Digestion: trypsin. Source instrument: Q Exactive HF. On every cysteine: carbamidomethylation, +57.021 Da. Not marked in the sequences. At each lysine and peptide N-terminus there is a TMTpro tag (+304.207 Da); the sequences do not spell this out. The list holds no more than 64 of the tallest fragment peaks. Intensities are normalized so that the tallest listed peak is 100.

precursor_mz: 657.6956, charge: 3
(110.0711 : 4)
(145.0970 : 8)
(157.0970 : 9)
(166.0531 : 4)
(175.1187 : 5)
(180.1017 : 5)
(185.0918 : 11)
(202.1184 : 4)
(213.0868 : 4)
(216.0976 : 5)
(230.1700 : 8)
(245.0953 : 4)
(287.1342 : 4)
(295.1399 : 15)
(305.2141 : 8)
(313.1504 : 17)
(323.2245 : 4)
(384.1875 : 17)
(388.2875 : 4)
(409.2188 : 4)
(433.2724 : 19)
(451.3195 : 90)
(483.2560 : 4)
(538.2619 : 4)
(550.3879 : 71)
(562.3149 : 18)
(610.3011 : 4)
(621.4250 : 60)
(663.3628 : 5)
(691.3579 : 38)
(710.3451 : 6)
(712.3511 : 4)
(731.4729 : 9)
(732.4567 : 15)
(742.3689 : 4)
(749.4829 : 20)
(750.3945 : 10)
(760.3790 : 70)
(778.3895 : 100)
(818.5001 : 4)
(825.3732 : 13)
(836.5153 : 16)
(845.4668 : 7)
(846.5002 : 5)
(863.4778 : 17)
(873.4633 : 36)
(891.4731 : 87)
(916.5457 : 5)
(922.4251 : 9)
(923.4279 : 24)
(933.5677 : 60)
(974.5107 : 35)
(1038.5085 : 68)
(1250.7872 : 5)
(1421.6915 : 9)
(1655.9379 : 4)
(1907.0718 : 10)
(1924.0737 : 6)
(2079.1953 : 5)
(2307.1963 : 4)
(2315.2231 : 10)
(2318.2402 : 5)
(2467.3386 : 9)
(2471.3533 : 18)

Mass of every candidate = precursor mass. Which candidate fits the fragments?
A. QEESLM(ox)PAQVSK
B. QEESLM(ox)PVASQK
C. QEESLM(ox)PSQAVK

C

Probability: 99%
Labelled peaks: b4 = 778.3895, y1 = 451.3195, b5 = 891.4731, y2 = 550.3879, b4-18 = 760.3790, b6 = 1038.5085, y6 = 933.5677, y3 = 621.4250, b3 = 691.3579, b5-18 = 873.4633, b6-64 = 974.5107, y4 = 749.4829, b1 = 433.2724, b2 = 562.3149, internal PSQA = 384.1875, internal PSQ = 313.1504, a5 = 863.4778, y5 = 836.5153, internal PSQ-18 = 295.1399, y4-17 = 732.4567, internal PS = 185.0918, a4 = 750.3945, b10 = 1421.6915, y4-18 = 731.4729, internal PS-28 = 157.0970, cleaved tag = 305.2141, y6-17 = 916.5457, a3 = 663.3628, internal SQ = 216.0976, internal M(ox)P = 245.0953, y5-18 = 818.5001, internal PSQAV = 483.2560, internal SQA = 287.1342